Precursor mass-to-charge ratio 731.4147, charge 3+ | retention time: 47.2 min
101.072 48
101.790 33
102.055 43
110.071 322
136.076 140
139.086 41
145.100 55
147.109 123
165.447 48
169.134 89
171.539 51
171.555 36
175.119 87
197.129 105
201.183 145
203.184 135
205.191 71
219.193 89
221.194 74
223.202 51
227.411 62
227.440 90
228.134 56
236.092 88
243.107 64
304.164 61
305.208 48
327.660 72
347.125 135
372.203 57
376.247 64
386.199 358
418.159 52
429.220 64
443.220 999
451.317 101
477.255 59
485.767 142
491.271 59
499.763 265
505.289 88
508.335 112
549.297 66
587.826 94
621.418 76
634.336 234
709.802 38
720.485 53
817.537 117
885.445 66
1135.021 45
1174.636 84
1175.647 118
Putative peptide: [+304.2054]-AEEHNIVFMPVIGK[+304.2054] (almost certain)
Precursor error: -2.8 ppm; Intensity explained: 55%; Backbone bonds with an ion: 12 of 13; Order not shown by the fragments: F8-M9
Peaks accounted for: imm(E) = 102.055 | imm(H) = 110.071 | PV-CO internal = 169.134 | PV internal = 197.129 | NI internal = 228.134 | b1+ = 376.247 | b4++ = 386.199 | b5++ = 443.220 | y1+ = 451.317 | b6++ = 499.763 | b2+ = 505.289 | y2+ = 508.335 | b7++ = 549.297 | y3+ = 621.418 | b3+ = 634.336 | y4+ = 720.485 | y5+ = 817.537 | b5+ = 885.445

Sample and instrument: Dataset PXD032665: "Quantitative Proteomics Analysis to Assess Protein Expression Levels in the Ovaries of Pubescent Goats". Sample: Capra hircus. Sample details: strain: Anhui white goat; material: ovary; itraq mix: prepubertal and pubertal ovaries. The proteins underwent trypsin digestion. Which instrument? Q Exactive HF.